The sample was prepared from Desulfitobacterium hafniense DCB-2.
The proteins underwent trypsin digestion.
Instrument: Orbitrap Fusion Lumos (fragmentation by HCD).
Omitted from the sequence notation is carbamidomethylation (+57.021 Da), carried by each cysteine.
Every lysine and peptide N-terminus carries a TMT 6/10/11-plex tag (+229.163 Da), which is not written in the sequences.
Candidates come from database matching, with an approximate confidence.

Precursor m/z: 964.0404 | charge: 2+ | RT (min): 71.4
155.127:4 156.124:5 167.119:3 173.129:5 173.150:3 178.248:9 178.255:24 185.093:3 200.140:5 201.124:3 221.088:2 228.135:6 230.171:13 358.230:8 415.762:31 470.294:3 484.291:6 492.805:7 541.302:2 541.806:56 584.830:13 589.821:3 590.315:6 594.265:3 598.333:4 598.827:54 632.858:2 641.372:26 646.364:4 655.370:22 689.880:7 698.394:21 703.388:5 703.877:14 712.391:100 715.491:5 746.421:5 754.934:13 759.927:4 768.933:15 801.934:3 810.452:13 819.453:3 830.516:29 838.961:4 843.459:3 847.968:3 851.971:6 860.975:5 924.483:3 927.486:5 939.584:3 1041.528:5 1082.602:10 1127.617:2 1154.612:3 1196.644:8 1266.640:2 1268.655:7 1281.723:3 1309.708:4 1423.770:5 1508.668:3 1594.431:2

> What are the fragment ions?
358.230 -> b1 +Q, 715.491 -> b2 +K, 830.516 -> b3 +D, 1082.602 -> b5 +HD, 1196.644 -> b6 +N, 598.827 -> b6^2, 655.370 -> b7^2 +L, 1423.770 -> b8 +N, 712.391 -> b8^2, 768.933 -> b9^2 +I, 819.453 -> b10^2 +T, 589.821 -> b6-H2O^2, 590.315 -> b6-NH3^2, 646.364 -> b7-H2O^2, 703.388 -> b8-H2O^2, 703.877 -> b8-NH3^2, 759.927 -> b9-H2O^2, 810.452 -> b10-H2O^2, 860.975 -> b11-H2O^2, 173.129 -> internal TV-CO, 200.140 -> internal NL-CO, 201.124 -> internal TV, 228.135 -> internal NL, 230.171 -> intact tag

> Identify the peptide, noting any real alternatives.
QKDHDNLNITTVA (0.99)

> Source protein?
Peptidoglycan-binding LysM (Dhaf_2242, B8FSR2), residues 158 to 170.